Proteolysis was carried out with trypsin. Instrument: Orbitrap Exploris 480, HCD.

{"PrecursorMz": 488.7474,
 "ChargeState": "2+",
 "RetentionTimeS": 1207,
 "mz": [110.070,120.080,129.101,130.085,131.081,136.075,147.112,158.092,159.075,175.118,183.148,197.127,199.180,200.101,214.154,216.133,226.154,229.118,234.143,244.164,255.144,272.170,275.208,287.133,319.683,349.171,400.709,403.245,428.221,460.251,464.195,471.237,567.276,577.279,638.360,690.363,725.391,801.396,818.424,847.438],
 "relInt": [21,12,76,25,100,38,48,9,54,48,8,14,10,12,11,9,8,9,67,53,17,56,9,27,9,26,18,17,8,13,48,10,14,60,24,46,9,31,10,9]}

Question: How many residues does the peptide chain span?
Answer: Its length is 9 residues.

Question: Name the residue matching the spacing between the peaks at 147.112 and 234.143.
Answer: A residue mass of 87.032, that of serine (S), matches the observed gap of 87.031.

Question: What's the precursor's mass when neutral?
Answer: The expression (m/z − 1.00728) × 2 evaluates to 975.480 Da.

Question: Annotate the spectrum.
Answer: 131.081 is a2; 129.101 is y1-H2O; 234.143 is y2; 577.279 is y5; 159.075 is b2; 464.195 is y4; 147.112 is y1; 690.363 is y6; 801.396 is y7-NH3; 287.133 is b3; 349.171 is y3; 130.085 is y1-NH3; 400.709 is y7-H2O++; 200.101 is int. AQ; 818.424 is y7; 216.133 is y2-H2O; 229.118 is int. ID

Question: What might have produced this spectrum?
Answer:
* SAQLIDDSK | very strong, 99%

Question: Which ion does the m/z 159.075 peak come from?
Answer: m/z 159.075 is identified as b2, representing the first 2 residues (SA), charge 1+.

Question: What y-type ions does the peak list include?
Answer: y1, y2, y3, y4, y5, y6 and y7.

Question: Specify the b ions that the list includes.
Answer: b2 and b3.

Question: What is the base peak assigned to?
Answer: It is a2 at m/z 131.081: the first 2 residues (SA), charge 1+, minus CO.